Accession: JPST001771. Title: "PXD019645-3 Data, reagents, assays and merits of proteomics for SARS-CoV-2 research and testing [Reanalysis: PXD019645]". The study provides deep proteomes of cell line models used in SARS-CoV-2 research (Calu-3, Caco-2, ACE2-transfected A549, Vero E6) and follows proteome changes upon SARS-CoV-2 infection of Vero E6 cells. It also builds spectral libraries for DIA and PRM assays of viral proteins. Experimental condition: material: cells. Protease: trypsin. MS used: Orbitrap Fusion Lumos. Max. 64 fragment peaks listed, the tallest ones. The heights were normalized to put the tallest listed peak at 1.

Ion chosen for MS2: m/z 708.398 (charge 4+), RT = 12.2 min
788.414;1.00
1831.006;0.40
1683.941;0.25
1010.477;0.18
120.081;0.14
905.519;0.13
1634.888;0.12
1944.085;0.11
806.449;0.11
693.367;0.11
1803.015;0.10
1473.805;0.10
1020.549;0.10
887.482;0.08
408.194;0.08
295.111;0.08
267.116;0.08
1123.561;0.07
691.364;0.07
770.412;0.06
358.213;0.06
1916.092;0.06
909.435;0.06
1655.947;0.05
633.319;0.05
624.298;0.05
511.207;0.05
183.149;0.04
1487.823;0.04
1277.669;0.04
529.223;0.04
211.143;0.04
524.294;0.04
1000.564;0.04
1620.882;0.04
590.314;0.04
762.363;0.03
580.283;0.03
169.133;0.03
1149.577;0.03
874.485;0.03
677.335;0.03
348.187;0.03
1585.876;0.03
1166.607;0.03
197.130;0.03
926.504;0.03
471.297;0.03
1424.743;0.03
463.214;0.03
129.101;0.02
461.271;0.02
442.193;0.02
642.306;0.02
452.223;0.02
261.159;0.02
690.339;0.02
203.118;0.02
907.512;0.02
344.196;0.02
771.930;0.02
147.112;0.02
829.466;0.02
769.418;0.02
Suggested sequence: KGEHQILVDEKPVPIFLVPTENSIK
How sure: secure
Mods: none
Elemental formula: C130H212N32O38
Theoretical neutral mass: 2829.5640 Da
Bonds covered: 17 of 24
Observed mass: 2829.563 Da
Ion assignments:
imm(F): 120.081
y1-18: 129.101
y1: 147.112
int. PV-28: 169.133
int. PI-28: 183.149
int. PV: 197.130
int. PI: 211.143
int. IF: 261.159
int. PIF: 358.213
int. PTEN: 442.193
b4: 452.223
y4: 461.271
int. PIFL: 471.297
b14^3: 524.294
int. PTENS: 529.223
b5: 580.283
y5: 590.314
int. PTENSI: 642.306
y6: 691.364
b6: 693.367
y7: 788.414
b7: 806.449
y8: 887.482
b8: 905.519
y9: 1000.564
b9: 1020.549
b10: 1149.577
b13: 1473.805
a15: 1655.947
b15: 1683.941
a16: 1803.015
b16: 1831.006
a17: 1916.092
b17: 1944.085